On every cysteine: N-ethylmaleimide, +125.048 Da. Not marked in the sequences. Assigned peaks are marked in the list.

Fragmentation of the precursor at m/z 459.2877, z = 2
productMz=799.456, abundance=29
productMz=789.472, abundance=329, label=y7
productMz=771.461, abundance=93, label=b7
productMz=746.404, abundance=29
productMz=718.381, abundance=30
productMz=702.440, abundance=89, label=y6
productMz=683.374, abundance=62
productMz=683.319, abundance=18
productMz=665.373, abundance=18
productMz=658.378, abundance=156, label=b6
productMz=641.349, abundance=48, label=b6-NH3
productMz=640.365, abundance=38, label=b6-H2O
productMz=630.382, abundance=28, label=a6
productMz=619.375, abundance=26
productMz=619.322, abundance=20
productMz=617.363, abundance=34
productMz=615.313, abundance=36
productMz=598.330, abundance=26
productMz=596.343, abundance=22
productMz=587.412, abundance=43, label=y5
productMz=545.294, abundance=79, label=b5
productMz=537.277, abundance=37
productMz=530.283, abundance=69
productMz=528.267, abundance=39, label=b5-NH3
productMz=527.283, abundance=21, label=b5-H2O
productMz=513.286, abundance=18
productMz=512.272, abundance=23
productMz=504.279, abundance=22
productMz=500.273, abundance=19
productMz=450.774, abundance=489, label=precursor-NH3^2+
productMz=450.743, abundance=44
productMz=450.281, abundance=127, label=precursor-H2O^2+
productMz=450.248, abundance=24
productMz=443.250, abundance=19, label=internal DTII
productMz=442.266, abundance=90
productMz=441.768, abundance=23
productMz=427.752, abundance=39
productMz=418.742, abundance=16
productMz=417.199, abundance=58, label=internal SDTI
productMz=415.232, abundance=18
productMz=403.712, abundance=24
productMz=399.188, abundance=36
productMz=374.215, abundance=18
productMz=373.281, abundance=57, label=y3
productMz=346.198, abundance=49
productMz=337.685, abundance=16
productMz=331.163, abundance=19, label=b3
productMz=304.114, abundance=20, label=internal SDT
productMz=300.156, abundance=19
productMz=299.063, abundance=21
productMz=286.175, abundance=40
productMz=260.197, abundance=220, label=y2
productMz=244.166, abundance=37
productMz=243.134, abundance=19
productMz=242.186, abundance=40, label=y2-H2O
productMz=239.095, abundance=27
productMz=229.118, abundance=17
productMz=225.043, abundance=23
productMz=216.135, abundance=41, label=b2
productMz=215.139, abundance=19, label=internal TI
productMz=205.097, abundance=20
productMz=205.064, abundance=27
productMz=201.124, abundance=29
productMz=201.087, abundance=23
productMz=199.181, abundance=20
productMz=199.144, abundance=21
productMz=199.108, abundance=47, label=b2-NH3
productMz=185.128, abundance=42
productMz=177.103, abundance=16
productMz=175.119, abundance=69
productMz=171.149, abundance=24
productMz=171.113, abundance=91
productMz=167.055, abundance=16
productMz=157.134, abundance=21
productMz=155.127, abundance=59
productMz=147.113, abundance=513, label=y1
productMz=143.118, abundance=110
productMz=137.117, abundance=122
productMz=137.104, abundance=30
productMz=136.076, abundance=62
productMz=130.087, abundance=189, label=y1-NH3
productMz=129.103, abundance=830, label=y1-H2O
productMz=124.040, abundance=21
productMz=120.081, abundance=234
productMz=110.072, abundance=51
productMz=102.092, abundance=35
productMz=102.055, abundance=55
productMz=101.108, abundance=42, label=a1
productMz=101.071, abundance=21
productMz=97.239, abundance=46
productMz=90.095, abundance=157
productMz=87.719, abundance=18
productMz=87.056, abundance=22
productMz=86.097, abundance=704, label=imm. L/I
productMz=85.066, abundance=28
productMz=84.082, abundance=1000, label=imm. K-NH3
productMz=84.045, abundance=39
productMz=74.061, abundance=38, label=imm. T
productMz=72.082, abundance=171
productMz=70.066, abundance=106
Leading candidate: KSDTIIIK, 99%
Modifications: none; Elemental formula: C41H76N10O13; Monoisotopic mass: 916.5593 Da; Share of listed intensity explained: 65%; Backbone bonds with an ion: 6 of 7
Likely co-fragmented peptide: AVELAANTK (2+, m/z 458.76): b2 = 171.113, b3 = 300.156, y5 = 504.279, y6 = 617.363, y7 = 746.404

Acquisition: Organism: Drosophila melanogaster. Recorded for this sample: strain: S2R+; material: cells; silac mix: Hakai knockdown (heavy) vs lacZ control knockdown (light), forward. enzyme=trypsin. Acquisition details: instrument Q Exactive Plus, fragmentation HCD.